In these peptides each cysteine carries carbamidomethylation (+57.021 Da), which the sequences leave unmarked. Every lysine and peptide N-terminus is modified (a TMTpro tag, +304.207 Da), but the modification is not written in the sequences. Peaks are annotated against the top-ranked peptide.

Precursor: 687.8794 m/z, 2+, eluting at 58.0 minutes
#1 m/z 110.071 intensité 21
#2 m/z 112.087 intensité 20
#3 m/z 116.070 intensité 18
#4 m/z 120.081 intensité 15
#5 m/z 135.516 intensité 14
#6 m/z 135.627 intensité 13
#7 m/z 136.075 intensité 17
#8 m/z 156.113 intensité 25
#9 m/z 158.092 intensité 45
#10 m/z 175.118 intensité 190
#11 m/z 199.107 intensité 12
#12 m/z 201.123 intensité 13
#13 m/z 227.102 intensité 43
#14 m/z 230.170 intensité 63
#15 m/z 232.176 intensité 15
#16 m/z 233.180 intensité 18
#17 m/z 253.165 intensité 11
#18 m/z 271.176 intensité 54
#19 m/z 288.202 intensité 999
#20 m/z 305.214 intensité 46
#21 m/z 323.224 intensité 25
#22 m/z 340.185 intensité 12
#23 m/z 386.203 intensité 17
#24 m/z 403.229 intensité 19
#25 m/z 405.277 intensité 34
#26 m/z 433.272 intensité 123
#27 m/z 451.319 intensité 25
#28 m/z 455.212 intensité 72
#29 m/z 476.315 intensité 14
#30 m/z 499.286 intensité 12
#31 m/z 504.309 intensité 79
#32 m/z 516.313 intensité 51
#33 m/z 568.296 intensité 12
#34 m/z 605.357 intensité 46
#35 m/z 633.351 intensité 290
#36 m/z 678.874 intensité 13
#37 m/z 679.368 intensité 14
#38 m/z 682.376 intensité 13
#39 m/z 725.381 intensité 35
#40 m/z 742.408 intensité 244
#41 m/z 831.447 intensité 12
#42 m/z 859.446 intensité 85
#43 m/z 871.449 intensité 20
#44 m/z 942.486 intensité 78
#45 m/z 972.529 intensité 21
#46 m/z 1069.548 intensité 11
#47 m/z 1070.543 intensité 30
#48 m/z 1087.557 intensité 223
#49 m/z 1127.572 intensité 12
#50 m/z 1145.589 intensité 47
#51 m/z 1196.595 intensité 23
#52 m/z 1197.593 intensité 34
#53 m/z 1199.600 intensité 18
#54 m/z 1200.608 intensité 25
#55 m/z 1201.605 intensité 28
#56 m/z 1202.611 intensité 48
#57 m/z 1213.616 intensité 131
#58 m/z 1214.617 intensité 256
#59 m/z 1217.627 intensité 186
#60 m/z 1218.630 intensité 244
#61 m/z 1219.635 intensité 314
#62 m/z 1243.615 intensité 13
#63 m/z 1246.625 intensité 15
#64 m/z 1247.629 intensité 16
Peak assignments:
112.087  immonium R-NH3
158.092  y1-NH3+
175.118  y1+
199.107  internal EP-CO
227.102  internal EP
271.176  y2-NH3+
288.202  y2+
305.214  cleaved tag
340.185  internal PEL
386.203  y3-NH3+
403.229  y3+
405.277  a1+
433.272  b1+
455.212  internal PELD
476.315  a2+
499.286  y4-NH3+
504.309  b2+
516.313  y4+
568.296  internal PELDL
605.357  a3+
633.351  b3+
678.874  parent-H2O++
679.368  parent-NH3++
725.381  y6-NH3+
742.408  y6+
831.447  a5+
859.446  b5+
871.449  y7+
942.486  y8+
972.529  b6+
1069.548  b7-H2O+
1087.557  b7+
Best match: QAEPELDLR 0.99
Modified residues: only the fixed ones
Elemental formula: C53[13C]7H100N14[15N]2O20
Calculated monoisotopic mass: 1373.7475 Da
Intensity explained: 63%
Protein match: Calpastatin (CAST, P20810)
Location: 302-310
Stretches of unproven order: P4-E5

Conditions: The sample was obtained from Homo sapiens. Digestion was done with trypsin. The spectra come from Orbitrap Exploris 480, and fragmentation was by HCD.